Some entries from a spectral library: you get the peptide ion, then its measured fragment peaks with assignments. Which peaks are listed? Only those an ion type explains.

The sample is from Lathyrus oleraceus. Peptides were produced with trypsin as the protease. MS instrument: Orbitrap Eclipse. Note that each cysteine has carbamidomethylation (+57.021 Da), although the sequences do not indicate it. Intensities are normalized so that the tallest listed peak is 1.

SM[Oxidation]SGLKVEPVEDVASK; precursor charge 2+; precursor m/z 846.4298
129.102 -- 0.160 y1-H2O, 130.085 -- 0.045 y1-NH3,
147.112 -- 0.083 y1, 169.135 -- 0.015 internal PV-CO,
171.076 -- 0.018 b2-CH4SO, 197.127 -- 0.018 internal PV,
216.134 -- 0.059 y2-H2O, 234.145 -- 0.207 y2,
235.074 -- 0.063 b2, 305.182 -- 0.205 y3,
315.133 -- 0.017 b4-CH4SO, 326.171 -- 0.050 internal VEP,
361.119 -- 0.030 b4-H2O, 379.129 -- 0.071 b4,
386.241 -- 0.017 y4-H2O, 404.251 -- 0.151 y4,
428.213 -- 0.033 b5-CH4SO, 441.198 -- 0.091 internal PVED,
464.218 -- 0.068 a5, 473.234 -- 0.031 b9(2+),
474.202 -- 0.039 b5-H2O, 492.216 -- 0.069 b5,
519.275 -- 0.084 y5, 540.268 -- 0.038 internal PVEDV,
600.823 -- 0.033 y11(2+), 611.301 -- 0.031 internal PVEDVA,
620.318 -- 0.031 b6, 644.811 -- 0.172 b12(2+),
648.324 -- 0.053 y6, 655.378 -- 0.067 b7-CH4SO,
685.881 -- 0.023 y13(2+), 701.369 -- 0.022 b7-H2O,
719.378 -- 0.091 b7, 729.397 -- 0.098 y14(2+),
784.417 -- 0.109 b8-CH4SO, 814.433 -- 1.000 precursor-CH4SO(2+),
826.425 -- 0.022 y8-H2O, 837.422 -- 0.097 precursor-H2O(2+),
844.444 -- 0.246 y8, 848.420 -- 0.169 b8,
955.473 -- 0.051 y9-H2O, 973.488 -- 0.225 y9,
980.543 -- 0.022 b10-CH4SO, 1044.547 -- 0.042 b10,
1054.543 -- 0.062 y10-H2O, 1072.554 -- 0.268 y10,
1200.649 -- 0.180 y11, 1288.610 -- 0.137 b12,
1313.745 -- 0.026 y12, 1370.749 -- 0.038 y13,
1387.688 -- 0.041 b13, 1394.712 -- 0.032 b14-CH4SO,
1457.784 -- 0.039 y14, 1458.720 -- 0.044 b14
How sure: high, 99%

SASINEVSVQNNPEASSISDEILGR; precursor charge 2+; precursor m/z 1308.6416
158.092 -- 0.031 y1-NH3, 159.076 -- 0.034 b2,
175.119 -- 0.107 y1, 216.098 -- 0.030 internal NE-CO,
226.083 -- 0.063 internal NE-H2O, 228.098 -- 0.114 b3-H2O,
228.135 -- 0.047 internal IN, 232.141 -- 0.289 y2,
244.093 -- 0.206 internal NE, 246.109 -- 0.093 b3,
297.156 -- 0.041 internal SIN-H2O, 298.140 -- 0.044 internal PEA,
315.167 -- 0.107 internal SIN, 325.152 -- 0.063 internal NEV-H2O,
341.183 -- 0.107 b4-H2O, 343.162 -- 0.168 internal NEV,
345.225 -- 0.226 y3, 357.178 -- 0.041 internal INE,
412.184 -- 0.089 internal NPEA, 430.195 -- 0.052 internal NEVS,
444.210 -- 0.108 internal SINE, 455.225 -- 0.033 b5-H2O,
456.215 -- 0.090 b5-NH3, 458.310 -- 0.162 y4,
473.237 -- 0.049 b5, 584.269 -- 0.159 b6-H2O,
587.353 -- 0.434 y5, 602.279 -- 0.163 b6,
673.351 -- 0.029 a7, 683.338 -- 0.100 b7-H2O,
701.349 -- 0.091 b7, 702.375 -- 0.104 y6,
770.368 -- 0.180 b8-H2O, 788.381 -- 0.035 b8,
789.411 -- 0.397 y7, 869.433 -- 0.047 b9-H2O,
887.450 -- 0.029 b9, 902.495 -- 0.119 y8,
989.527 -- 0.242 y9, 1076.558 -- 0.371 y10,
1147.596 -- 0.259 y11, 1226.569 -- 0.036 b12-NH3,
1276.637 -- 0.062 y12, 1355.680 -- 0.061 y13-H2O,
1356.672 -- 0.070 y13-NH3, 1373.692 -- 0.938 y13,
1374.696 -- 1.000 y13 13C, 1470.718 -- 0.064 y14-NH3,
1487.734 -- 0.229 y14, 1488.737 -- 0.259 y14 13C,
1584.740 -- 0.038 y15-NH3, 1601.776 -- 0.202 y15,
1602.778 -- 0.297 y15 13C, 1712.816 -- 0.110 y16-NH3,
1713.812 -- 0.133 y16-NH3 13C, 1729.833 -- 0.159 y16,
1730.835 -- 0.253 y16 13C, 1828.910 -- 0.057 y17,
1829.908 -- 0.103 y17 13C, 1898.921 -- 0.028 y18-NH3,
1915.931 -- 0.105 y18
How sure: high, 99%

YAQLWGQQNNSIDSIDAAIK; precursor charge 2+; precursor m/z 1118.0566
129.102 -- 0.187 y1-H2O, 130.086 -- 0.130 y1-NH3,
136.075 -- 0.335 imm Y, 147.112 -- 0.268 y1,
159.091 -- 0.180 imm W, 207.112 -- 0.177 a2,
235.107 -- 0.221 b2, 260.197 -- 0.185 y2,
331.234 -- 0.688 y3, 363.166 -- 1.000 b3,
402.271 -- 0.274 y4, 448.257 -- 0.116 a4,
476.252 -- 0.307 b4, 500.271 -- 0.179 y5-NH3,
517.300 -- 0.288 y5, 613.355 -- 0.428 y6-NH3,
662.327 -- 0.129 b5, 814.427 -- 0.117 y8-H2O,
832.439 -- 0.265 y8, 945.525 -- 0.141 y9,
1032.560 -- 0.182 y10, 1146.595 -- 0.137 y11,
1260.641 -- 0.207 y12, 1261.654 -- 0.252 y12 13C,
1371.663 -- 0.135 y13-NH3, 1372.670 -- 0.148 y13-NH3 13C,
1573.785 -- 0.296 y15, 1574.788 -- 0.535 y15 13C
How sure: high, 99%